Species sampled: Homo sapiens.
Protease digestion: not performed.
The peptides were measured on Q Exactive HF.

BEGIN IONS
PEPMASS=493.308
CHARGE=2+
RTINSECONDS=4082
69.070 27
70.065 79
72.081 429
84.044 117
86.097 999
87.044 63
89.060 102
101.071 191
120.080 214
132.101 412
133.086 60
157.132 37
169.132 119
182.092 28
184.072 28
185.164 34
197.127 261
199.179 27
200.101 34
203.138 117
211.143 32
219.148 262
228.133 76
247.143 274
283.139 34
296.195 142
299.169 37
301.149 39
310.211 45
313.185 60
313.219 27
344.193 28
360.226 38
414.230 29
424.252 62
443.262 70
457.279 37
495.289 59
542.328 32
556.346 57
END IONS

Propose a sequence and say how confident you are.
FVIPVVQAL
Certainty: almost certain, 99%

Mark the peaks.
| m/z | ion |
|---|---|
| 70.065 | imm P |
| 72.081 | imm V |
| 84.044 | imm Q-NH3 |
| 86.097 | imm L/I |
| 101.071 | imm Q |
| 120.080 | imm F |
| 132.101 | y1 |
| 169.132 | int PV-CO |
| 197.127 | int PV |
| 200.101 | int QA |
| 203.138 | y2 |
| 211.143 | int IP |
| 219.148 | a2 |
| 228.133 | int VQ |
| 247.143 | b2 |
| 296.195 | int PVV |
| 299.169 | int VQA |
| 310.211 | int VIP |
| 313.185 | y3-H2O |
| 360.226 | b3 |
| 424.252 | int PVVQ |
| 457.279 | b4 |
| 495.289 | int PVVQA |
| 556.346 | b5 |